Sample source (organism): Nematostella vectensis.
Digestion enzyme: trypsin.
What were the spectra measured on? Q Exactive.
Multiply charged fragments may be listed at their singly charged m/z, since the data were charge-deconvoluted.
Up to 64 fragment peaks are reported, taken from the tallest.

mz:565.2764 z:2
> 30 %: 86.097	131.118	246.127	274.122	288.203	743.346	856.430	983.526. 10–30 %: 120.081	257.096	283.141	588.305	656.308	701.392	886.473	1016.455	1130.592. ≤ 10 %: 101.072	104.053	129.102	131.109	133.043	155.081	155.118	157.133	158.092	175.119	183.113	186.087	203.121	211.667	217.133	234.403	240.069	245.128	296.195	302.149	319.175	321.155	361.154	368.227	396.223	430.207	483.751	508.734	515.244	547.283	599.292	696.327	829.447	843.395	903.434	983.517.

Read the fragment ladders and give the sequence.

At charge 2+, a precursor m/z of 565.2764 gives a neutral mass of 1128.538 Da.

y series, reading in from the C-terminus, initial value water plus a proton (19.018):
y1 175.119: +156.101 = R
y? 599.292: +424.173 = a gap of unknown composition
y? 656.308: +57.016 = G
y? 743.346: +87.038 = S
y? 856.430: +113.084 = L/I
y? 1016.455: +160.025 = C(+57.02)
What remains between the final y ion and the whole peptide (MH+)? 113.09 = L/I

Partial sequence: LC(+57.02)LSG[424.173]R. Mass does not tell L from I, so L stands for either.

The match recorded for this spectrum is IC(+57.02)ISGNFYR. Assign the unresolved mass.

NFY weighs 424.175, for the gap of 424.173.
Whole peptide: calculated 1128.539 Da, measured 1128.538.

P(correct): 0.99
Labelled peaks:
86.097,L/I immonium
120.081,F immonium
133.043,C(cam) immonium
158.092,y1-NH3
175.119,y1
246.127,a2
274.122,b2
321.155,y2-NH3
361.154,int. C(+57.02)IS
508.734,y8++
599.292,y4
656.308,y5
743.346,y6
856.430,y7
1016.455,y8